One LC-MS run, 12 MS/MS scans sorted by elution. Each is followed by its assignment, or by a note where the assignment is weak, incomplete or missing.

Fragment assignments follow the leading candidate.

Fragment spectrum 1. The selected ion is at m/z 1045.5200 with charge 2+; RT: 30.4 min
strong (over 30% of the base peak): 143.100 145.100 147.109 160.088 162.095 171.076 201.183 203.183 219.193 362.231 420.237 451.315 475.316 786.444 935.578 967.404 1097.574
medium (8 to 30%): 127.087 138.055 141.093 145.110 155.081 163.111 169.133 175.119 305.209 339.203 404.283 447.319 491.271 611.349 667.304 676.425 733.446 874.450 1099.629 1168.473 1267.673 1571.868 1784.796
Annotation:
ion	m/z
whole tag	305.209
b1	420.237
y1	451.315
y2	611.349
b3	667.304
b6	967.404
b9	1168.473
Peptide candidates:
1) [iTRAQ8plex]-DSC[Carbamidomethyl]QGDSGGPLVC[Carbamidomethyl]K[iTRAQ8plex] isolated at M+2, 90%
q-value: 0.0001

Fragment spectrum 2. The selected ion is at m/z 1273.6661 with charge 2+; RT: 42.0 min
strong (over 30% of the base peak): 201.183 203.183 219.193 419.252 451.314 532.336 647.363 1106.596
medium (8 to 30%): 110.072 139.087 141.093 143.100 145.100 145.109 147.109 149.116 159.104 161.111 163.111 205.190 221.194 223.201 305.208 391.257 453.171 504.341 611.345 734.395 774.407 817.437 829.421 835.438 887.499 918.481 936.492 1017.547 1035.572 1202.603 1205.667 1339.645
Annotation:
ion	m/z
imm H	110.072
a1	391.257
b1	419.252
y1	451.314
internal-HGEE	453.171
a2	504.341
b2	532.336
y2	611.345
b3	647.363
b4	734.395
y3	774.407
b5-H2O	817.437
b13²⁺	829.421
b5	835.438
y4	887.499
b6-H2O	918.481
b6	936.492
b7-H2O	1017.547
b7	1035.572
b8	1106.596
y7	1202.603
b9	1205.667
y8	1339.645
Peptide candidates:
1) [iTRAQ8plex]-NLDSTTVAVHGEEIYC[Carbamidomethyl]K[iTRAQ8plex] isolated at M+2, 99%
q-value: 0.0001

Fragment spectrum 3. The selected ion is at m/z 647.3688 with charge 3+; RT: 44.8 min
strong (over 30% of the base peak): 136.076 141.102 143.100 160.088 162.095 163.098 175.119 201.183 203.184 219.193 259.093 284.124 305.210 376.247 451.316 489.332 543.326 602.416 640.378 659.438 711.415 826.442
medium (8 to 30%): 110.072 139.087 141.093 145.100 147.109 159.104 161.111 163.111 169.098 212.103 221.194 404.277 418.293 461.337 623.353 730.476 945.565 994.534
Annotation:
ion	m/z
internal-PA-CO	141.102
internal-PA	169.098
y1	175.119
internal-NP	212.103
internal-PAD	284.124
b1	376.247
a2	461.337
b2	489.332
y5	543.326
b3	602.416
y6-NH3	623.353
y6	640.378
b4	659.438
y7	711.415
b5	730.476
y8	826.442
b7	945.565
y10	994.534
Peptide candidates:
1) [iTRAQ8plex]-ALIGATNPADAPPGTIR isolated at M+1, 99%
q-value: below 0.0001

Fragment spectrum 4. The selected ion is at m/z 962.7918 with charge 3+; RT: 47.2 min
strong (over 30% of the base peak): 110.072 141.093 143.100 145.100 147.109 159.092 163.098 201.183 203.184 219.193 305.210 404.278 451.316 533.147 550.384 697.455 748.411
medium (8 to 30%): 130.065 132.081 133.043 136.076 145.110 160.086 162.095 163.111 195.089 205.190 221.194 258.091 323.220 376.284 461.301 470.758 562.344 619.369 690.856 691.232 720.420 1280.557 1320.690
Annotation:
ion	m/z
imm H	110.072
imm C(cam)	133.043
imm W	159.092
internal-GH	195.089
internal-PC[Carbamidomethyl]	258.091
whole tag	305.210
a1	376.284
b1	404.278
y1	451.316
b2	461.301
internal-PC[Carbamidomethyl]C[Carbamidomethyl]D	533.147
y2	550.384
b3	562.344
b4	619.369
y3	697.455
a5	720.420
b5	748.411
b9	1280.557
y10	1320.690
Peptide candidates:
1) [iTRAQ8plex]-VGTGEPC[Carbamidomethyl]C[Carbamidomethyl]DWVGDEGAGHFVK[iTRAQ8plex] isolated at M+1, 99%
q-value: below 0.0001

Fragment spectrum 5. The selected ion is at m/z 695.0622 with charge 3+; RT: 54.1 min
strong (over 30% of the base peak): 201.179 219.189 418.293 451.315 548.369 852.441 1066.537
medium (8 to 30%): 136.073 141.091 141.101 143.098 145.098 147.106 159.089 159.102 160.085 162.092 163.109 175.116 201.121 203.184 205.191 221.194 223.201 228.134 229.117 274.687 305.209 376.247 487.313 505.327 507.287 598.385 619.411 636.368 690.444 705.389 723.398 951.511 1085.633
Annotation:
ion	m/z
internal-EV-CO	201.121
internal-LN	228.134
internal-EV	229.117
y2²⁺	274.687
whole tag	305.209
b1	418.293
y1	451.315
b2-H2O	487.313
b2	505.327
y2	548.369
y3	619.411
b3	636.368
y4	690.444
b4-H2O	705.389
b4	723.398
b5	852.441
b6	951.511
b7	1066.537
Peptide candidates:
1) [iTRAQ8plex]-ISMSEVDLNVAAPK[iTRAQ8plex] isolated at M+1, 98%
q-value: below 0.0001

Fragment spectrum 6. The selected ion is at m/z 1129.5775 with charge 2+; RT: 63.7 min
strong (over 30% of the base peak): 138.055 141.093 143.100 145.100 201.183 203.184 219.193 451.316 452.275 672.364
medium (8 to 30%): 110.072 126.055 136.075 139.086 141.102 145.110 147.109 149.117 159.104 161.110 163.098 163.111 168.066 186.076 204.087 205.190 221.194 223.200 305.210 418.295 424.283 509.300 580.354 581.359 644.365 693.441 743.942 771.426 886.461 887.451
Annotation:
ion	m/z
imm Y	136.075
whole tag	305.210
a1	424.283
y1	451.316
b1	452.275
b2	509.300
y2	580.354
y2+i	581.359
a3	644.365
b3	672.364
y3	693.441
b4	771.426
b5	886.461
Peptide candidates:
1) [iTRAQ8plex]-FGYVDFESAEDLEK[iTRAQ8plex] isolated at M+1, 99%
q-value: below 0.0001

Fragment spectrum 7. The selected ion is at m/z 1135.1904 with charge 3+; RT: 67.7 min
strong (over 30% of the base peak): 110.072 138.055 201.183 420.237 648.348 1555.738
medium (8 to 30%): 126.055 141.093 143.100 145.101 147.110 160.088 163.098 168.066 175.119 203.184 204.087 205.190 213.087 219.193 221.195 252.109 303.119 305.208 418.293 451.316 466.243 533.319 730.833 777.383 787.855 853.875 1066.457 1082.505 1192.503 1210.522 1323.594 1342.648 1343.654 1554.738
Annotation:
ion	m/z
imm H	110.072
y1	175.119
internal-PD	213.087
internal-HN	252.109
b1	420.237
y4	466.243
b2	533.319
b3	648.348
b10²⁺	730.833
b4	777.383
b11²⁺	787.855
b6	1066.457
y9	1082.505
b8-H2O	1192.503
b8	1210.522
b9	1323.594
y11	1342.648
y11+i	1343.654
y13	1554.738
y13+i	1555.738
Peptide candidates:
1) [iTRAQ8plex]-DIDEC[Carbamidomethyl]ESGIHNC[Carbamidomethyl]LPDFIC[Carbamidomethyl]QNTLGSFR isolated at M+2, 99%
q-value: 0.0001

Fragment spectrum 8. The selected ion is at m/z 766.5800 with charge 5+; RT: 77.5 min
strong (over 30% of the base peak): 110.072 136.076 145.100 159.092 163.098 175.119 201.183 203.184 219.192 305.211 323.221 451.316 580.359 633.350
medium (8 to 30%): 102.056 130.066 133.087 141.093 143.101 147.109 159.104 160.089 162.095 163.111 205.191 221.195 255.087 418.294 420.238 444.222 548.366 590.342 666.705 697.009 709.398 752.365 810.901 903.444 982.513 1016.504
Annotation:
ion	m/z
imm E	102.056
imm H	110.072
imm W	159.092
whole tag	305.211
b1	420.238
b5²⁺	444.222
y1	451.316
y2	580.359
y3	709.398
b12²⁺	903.444
y5	982.513
Peptide candidates:
1) [iTRAQ8plex]-DGWHSWPIAHQWPQGPSAVDAAFSWEEK[iTRAQ8plex] isolated at M+1, 75%
2) [iTRAQ8plex]-DGWHSWPIAHQWPQ[Deamidated]GPSAVDAAFSWEEK[iTRAQ8plex], 5%
3) [iTRAQ8plex]-DGWHSWPIAHQ[Deamidated]WPQGPSAVDAAFSWEEK[iTRAQ8plex], 5%
Either deamidation, or the instrument picked a heavier isotope.

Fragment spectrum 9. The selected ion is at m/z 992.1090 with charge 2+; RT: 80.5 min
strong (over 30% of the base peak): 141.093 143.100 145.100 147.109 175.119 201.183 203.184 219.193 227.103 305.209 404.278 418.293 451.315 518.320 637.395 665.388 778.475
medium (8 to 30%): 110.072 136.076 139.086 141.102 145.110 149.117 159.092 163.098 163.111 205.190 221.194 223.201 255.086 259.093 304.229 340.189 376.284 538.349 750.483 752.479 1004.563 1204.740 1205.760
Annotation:
ion	m/z
whole tag	305.209
a1	376.284
b1	404.278
y1	451.315
b2	518.320
y2	538.349
a3	637.395
b3	665.388
y4	752.479
b4	778.475
b6	1004.563
y8	1204.740
Peptide candidates:
1) [iTRAQ8plex]-VNFLPEIITLSK[iTRAQ8plex] isolated at M+1, 99%
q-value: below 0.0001

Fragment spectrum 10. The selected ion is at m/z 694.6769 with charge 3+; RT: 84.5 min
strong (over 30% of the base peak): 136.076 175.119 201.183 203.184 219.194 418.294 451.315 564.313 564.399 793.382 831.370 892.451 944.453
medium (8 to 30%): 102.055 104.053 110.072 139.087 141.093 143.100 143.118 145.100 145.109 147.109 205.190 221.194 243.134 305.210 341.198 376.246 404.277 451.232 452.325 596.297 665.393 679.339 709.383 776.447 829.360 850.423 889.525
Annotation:
ion	m/z
imm E	102.055
imm M	104.053
y1	175.119
whole tag	305.210
b1	376.246
y3	451.232
y4	564.313
y5	679.339
Peptide candidates:
1) [iTRAQ8plex]-AM[Oxidation]SIMN[Deamidated]SFVTDIFER, 40%

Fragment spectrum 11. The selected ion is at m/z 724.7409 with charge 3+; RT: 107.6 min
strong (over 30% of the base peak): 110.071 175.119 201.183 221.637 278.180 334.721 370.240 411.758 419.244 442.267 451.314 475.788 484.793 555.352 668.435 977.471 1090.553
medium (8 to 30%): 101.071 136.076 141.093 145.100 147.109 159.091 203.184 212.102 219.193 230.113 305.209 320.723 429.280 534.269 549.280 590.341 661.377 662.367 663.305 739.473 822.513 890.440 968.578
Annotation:
ion	m/z
imm Q	101.071
imm H	110.071
y1	175.119
internal-TQ-H2O	212.102
b1²⁺	221.637
internal-TQ	230.113
b2²⁺	278.180
whole tag	305.209
b3²⁺	334.721
b4²⁺	370.240
b5-H2O²⁺	411.758
y3	419.244
b1	442.267
b6-H2O²⁺	475.788
b6²⁺	484.793
y4	534.269
b2	555.352
y5	663.305
b3	668.435
b4	739.473
b5-H2O	822.513
y7	890.440
b6	968.578
y8	977.471
y9	1090.553
Peptide candidates:
1) [iTRAQ8plex]-HLIATQLLSNLEDIMR isolated at M+1, 99%
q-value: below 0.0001

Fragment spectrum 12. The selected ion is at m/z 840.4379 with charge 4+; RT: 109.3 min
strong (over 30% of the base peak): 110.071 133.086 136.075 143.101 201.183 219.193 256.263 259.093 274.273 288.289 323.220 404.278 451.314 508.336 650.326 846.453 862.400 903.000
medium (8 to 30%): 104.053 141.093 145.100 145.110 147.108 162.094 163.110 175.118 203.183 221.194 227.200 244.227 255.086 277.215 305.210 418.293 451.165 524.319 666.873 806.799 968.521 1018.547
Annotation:
ion	m/z
imm M	104.053
imm Y	136.075
y1	175.118
whole tag	305.210
b3²⁺	524.319
y6	650.326
b6²⁺	666.873
b9²⁺	846.453
y8	862.400
b10²⁺	903.000
b11²⁺	968.521
Peptide candidates:
1) [iTRAQ8plex]-YFK[iTRAQ8plex]PGMPFDLMVFVTNPDGSPAYR isolated at M+1, 85%
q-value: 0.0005

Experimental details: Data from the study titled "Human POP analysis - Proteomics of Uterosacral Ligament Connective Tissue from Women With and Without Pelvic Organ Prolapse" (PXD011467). In terms of species, the sample is from Homo sapiens. Sample details: material: uterosacral ligament connective tissue. The sample was digested using trypsin. What were the spectra measured on? Q Exactive.